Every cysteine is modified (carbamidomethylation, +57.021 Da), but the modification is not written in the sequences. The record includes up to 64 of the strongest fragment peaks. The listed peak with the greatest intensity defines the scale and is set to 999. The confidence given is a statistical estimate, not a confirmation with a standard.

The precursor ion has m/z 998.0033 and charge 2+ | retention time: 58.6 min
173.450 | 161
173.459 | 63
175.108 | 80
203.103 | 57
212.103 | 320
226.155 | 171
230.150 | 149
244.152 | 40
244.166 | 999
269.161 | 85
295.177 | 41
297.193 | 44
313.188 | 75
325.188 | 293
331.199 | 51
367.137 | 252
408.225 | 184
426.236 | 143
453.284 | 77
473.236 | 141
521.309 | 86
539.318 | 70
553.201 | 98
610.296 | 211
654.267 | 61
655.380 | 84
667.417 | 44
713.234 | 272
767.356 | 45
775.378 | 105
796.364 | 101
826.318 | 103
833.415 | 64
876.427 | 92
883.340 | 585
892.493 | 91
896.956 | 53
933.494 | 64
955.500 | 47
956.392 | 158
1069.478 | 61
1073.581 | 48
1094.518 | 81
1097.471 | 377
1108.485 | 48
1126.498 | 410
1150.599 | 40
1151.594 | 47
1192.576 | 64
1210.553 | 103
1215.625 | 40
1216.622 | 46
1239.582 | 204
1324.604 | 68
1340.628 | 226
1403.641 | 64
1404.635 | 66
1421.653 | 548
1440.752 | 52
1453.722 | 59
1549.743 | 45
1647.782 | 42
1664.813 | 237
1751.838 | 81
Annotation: 175.108 a2 | 203.103 b2 | 212.103 int(PN) | 226.155 y2-H2O | 230.150 int(TK) | 244.166 y2 | 313.188 b3-H2O | 325.188 int(PNL) | 331.199 b3 | 367.137 int(HGGD) | 426.236 int(PNLT) | 453.284 int(KPNL) | 473.236 y5 | 539.318 int(PNLTI) | 610.296 y6 | 655.380 b6 | 775.378 y15-H2O++ | 796.364 y8 | 876.427 b17++ | 896.956 y17++ | 956.392 y9 | 1069.478 y10 | 1108.485 y11-H2O | 1126.498 y11 | 1239.582 y12 | 1340.628 y13 | 1453.722 y14 | 1549.743 y15-H2O | 1647.782 y16-NH3 | 1664.813 y16 | 1751.838 b17
Peptide: TTKPNLTIGICGEHGGDPK (confidence 99%)
Mods: only the fixed ones | Molecular formula: C84H139N25O29S | Bonds covered: 12 of 18 | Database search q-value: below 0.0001 | From protein: Pyruvate, phosphate dikinase (ppdK, D5RDT8) | Protein positions: 797-815 | Observed mass: 1993.992 Da

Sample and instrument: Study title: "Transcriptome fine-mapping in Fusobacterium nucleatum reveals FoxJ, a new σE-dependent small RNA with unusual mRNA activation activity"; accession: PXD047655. The sample was taken from Fusobacterium nucleatum subsp. nucleatum ATCC 23726. Sample details: strain: ATCC 23726; material: cells; genome: NZ_CP028109.1. Proteins were proteolysed with trypsin. Measured on Orbitrap Fusion (HCD).